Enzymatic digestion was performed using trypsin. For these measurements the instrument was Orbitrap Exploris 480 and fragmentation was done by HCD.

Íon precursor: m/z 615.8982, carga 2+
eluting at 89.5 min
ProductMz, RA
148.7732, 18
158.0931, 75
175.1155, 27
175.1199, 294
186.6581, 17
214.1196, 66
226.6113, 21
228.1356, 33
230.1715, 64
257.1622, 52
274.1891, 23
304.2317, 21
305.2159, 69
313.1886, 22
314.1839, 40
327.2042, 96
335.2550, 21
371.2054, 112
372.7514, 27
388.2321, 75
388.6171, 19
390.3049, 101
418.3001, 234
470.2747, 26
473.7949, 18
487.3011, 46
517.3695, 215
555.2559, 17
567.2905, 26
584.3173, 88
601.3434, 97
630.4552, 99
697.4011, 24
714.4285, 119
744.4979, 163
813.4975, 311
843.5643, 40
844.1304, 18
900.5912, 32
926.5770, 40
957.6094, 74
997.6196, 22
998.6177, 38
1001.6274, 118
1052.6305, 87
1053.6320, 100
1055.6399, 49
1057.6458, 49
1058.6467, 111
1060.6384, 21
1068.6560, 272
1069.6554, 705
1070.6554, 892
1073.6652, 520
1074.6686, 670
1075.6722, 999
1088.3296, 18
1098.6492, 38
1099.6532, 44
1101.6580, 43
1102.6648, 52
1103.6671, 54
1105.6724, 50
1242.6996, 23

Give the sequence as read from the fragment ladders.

The precursor sits at m/z 615.8982 with charge 2+, so the neutral mass is 1229.782 Da.

y series, read from the C-terminus, beginning at water plus a proton (19.018):
y1 175.1199: +156.1021 = R
y2 274.1891: +99.0692 = V
y? 388.2321: +114.0430 = tentatively N, or G + G
y? 487.3011: +99.0690 = V
y? 601.3434: +114.0423 = N
y? 714.4285: +113.0851 = L/I
y? 813.4975: +99.0690 = V
Step from the final y ion to the whole peptide (MH+): 417.29 = L/I with the terminal +304.21

In the b series, reading runs from the N-terminus and begins at a proton (1.007):
b1 418.3001: +417.2928 = L/I with the terminal +304.21
b2 517.3695: +99.0694 = V
b3 630.4552: +113.0857 = L/I
b4 744.4979: +114.0427 = N
b5 843.5643: +99.0664 = V
b6 900.5912: +57.0269 = G
b7 957.6094: +57.0182 = G
From the last b ion up to MH+ less water: 255.17 = possibly R + V

matched_peptide = [TMTpro]-IVINVGGVR; calculated_mass = 1229.778 Da. The masses do not tell L from I, so that choice is not read from the ladders.

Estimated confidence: almost certain, 99%
Peak annotations: 813.4975 y8; 175.1199 y1; 418.3001 b1; 517.3695 b2; 744.4979 b4; 714.4285 y7; 371.2054 y4-NH3; 390.3049 a1; 630.4552 b3; 601.3434 y6; 327.2042 int. VIN; 584.3173 y6-NH3; 388.2321 y4; 158.0931 y1-NH3; 957.6094 b7; 305.2159 cleaved tag; 214.1196 int. VGG; 257.1622 y2-NH3; 487.3011 y5; 314.1839 y3-NH3; 843.5643 b5; 900.5912 b6; 470.2747 y5-NH3; 697.4011 y7-NH3; 274.1891 y2; 313.1886 int. VGGV